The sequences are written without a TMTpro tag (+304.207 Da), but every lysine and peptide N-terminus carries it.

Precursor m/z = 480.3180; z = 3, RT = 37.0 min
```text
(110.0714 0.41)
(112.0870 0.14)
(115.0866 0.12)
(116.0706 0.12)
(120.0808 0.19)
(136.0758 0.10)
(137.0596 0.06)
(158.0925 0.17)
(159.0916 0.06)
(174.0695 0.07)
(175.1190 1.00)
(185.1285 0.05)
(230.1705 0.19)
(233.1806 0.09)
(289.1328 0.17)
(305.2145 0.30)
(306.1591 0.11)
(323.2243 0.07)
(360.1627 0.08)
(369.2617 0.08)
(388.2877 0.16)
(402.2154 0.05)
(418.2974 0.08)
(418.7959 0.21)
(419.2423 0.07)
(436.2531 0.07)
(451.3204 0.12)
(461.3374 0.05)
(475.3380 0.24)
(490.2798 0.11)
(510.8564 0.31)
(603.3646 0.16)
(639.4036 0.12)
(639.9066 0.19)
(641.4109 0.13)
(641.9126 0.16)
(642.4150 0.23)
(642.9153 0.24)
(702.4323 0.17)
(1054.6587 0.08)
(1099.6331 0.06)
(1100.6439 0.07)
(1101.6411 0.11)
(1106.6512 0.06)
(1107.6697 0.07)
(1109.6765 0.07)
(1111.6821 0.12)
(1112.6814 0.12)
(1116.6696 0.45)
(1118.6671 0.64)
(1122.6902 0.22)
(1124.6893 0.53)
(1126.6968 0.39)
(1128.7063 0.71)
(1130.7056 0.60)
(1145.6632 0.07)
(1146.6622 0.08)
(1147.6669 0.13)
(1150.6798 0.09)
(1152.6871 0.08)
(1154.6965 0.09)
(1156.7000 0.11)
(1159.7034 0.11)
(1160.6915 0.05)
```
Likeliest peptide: KVLAIMR - 99%
Elemental formula: C53[13C]14H121N13[15N]4O14S
Monoisotopic mass: 1437.9351 Da
Precursor mass error: -2.0 ppm
Bond coverage: 6 of 6
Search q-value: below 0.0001
Organism: Homo sapiens
Order not fixed by the main ion series: none
Interpreted peaks: {"R-NH3 immonium": 112.0870, "y1-NH3": 158.0925, "y1": 175.1190, "y2-NH3": 289.1328, "tag ion": 305.2145, "y2": 306.1591, "b1++": 369.2617, "y3-NH3": 402.2154, "b2++": 418.7959, "y3": 419.2423, "b3++": 475.3380, "y4": 490.2798, "b4++": 510.8564, "y5": 603.3646, "y6": 702.4323}

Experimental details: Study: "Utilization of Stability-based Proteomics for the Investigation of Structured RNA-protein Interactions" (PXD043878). Taxon: Homo sapiens. LNCaP nuclear lysates treated with RNA ligands; SPROX, TPP or triple helix pulldown; iFASP digestion, TMT 16-plex labelling, offline C18 cleanup; LC-MS/MS on Orbitrap Exploris 480. Sample conditions: strain: LNCaP; material: nuclear lysate. Peptides were generated by digestion with trypsin. The instrument was Orbitrap Exploris 480, and the fragmentation method was HCD.